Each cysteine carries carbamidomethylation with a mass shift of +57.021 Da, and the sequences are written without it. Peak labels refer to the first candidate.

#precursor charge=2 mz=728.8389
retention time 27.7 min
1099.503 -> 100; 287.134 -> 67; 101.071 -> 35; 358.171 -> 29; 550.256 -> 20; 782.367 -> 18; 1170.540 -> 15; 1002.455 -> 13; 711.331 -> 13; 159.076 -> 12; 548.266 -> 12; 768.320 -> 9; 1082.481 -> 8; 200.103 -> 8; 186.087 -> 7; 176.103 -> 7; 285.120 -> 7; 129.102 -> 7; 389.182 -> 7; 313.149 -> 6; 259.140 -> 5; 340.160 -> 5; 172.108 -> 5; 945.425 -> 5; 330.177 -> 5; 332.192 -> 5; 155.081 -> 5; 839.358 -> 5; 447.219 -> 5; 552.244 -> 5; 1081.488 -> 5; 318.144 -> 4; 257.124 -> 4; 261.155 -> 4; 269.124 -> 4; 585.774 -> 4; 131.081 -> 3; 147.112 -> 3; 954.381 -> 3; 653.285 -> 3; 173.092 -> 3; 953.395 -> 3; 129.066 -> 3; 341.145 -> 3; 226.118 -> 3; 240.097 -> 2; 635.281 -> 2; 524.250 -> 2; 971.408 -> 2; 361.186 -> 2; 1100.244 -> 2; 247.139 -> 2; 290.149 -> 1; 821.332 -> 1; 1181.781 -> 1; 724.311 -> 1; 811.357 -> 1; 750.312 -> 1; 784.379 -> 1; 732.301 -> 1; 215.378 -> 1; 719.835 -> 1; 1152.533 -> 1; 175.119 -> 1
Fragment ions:
ion	m/z
y10	1099.50
b3	287.13
imm Q	101.07
b4	358.17
y10++	550.26
y7	782.37
y11	1170.54
y9	1002.46
y6	711.33
b2	159.08
y5	548.27
y10-NH3	1082.48
int(QA)	200.10
int(GQ)	186.09
y1-H2O	129.10
int(APGY)	389.18
a3	259.14
b4-H2O	340.16
int(QA-CO)	172.11
y8	945.43
a4	330.18
y3	332.19
int(PG)	155.08
y4	447.22
int(PGYAY)	552.24
y10-H2O	1081.49
int(PGY)	318.14
int(GQA)	257.12
y2	261.16
b3-H2O	269.12
y11++	585.77
a2	131.08
y1	147.11
b4-NH3	341.15
int(APG)	226.12
p-H2O++	719.84
y11-H2O	1152.53
Possible identities: {"TGQAPGYAYTDANK": "confident"}
Modifications: none | Chemical formula: C63H93N17O23 | Mass error: +0.2 ppm | Intensity explained: 87% | Backbone bonds with an ion: 12 of 13 | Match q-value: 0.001 | Species: Nasonia vitripennis | Order not shown by the fragments: T1-G2

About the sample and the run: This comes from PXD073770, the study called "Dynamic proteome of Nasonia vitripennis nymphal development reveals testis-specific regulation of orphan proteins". This sample is of Nasonia vitripennis origin. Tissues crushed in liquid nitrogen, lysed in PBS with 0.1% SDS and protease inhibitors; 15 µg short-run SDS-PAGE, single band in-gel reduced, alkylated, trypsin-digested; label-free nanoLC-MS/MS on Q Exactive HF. Protease for the digest: trypsin. Instrument: Q Exactive HF.